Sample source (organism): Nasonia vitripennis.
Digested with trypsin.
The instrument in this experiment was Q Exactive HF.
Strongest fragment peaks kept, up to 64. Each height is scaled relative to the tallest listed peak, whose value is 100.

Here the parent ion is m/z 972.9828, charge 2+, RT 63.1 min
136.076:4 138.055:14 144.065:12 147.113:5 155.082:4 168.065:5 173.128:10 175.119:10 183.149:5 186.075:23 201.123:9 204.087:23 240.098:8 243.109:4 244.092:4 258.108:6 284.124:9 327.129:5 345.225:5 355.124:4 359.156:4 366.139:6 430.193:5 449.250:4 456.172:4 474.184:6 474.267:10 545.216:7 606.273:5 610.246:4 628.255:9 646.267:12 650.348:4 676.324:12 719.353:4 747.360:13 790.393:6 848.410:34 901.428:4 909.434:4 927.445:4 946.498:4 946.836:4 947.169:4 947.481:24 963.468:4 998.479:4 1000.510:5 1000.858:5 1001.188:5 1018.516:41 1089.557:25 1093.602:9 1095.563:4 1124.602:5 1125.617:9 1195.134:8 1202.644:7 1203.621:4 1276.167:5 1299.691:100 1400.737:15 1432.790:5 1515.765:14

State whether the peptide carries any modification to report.
No, none to report.

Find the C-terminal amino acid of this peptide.
Arginine [R].

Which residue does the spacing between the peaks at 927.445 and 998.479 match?
A gap of 71.034 fits alanine (A), residue mass 71.037.

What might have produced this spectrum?
ATEQDTPLAAVTASDEGIR
Assignment confidence: 99%

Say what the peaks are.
[(155.082, "b2-H2O"), (173.128, "VT-CO internal"), (175.119, "y1"), (201.123, "VT internal"), (240.098, "EQ-H2O internal"), (244.092, "QD internal"), (258.108, "EQ internal"), (284.124, "b3-H2O"), (345.225, "y3"), (359.156, "TEQ internal"), (430.193, "b4"), (474.184, "TEQD internal"), (474.267, "y4"), (545.216, "b5"), (628.255, "b6-H2O"), (646.267, "b6"), (650.348, "y13^2+"), (676.324, "y6"), (747.360, "y7"), (848.410, "y8"), (909.434, "b9-H2O"), (927.445, "b9"), (947.481, "y9"), (998.479, "b10"), (1000.510, "y10-H2O"), (1018.516, "y10"), (1089.557, "y11"), (1202.644, "y12"), (1299.691, "y13"), (1400.737, "y14"), (1515.765, "y15")]

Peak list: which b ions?
b4, b5, b6, b9 and b10.

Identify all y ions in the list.
y1, y3, y4, y6, y7, y8, y9, y10, y11, y12, y13, y14 and y15.

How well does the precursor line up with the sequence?
Calculation gives m/z 972.9791, hence an error of +3.8 ppm.

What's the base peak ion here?
The peak at m/z 1299.691 is y13: the last 13 residues (PLAAVTASDEGIR), charge 1+.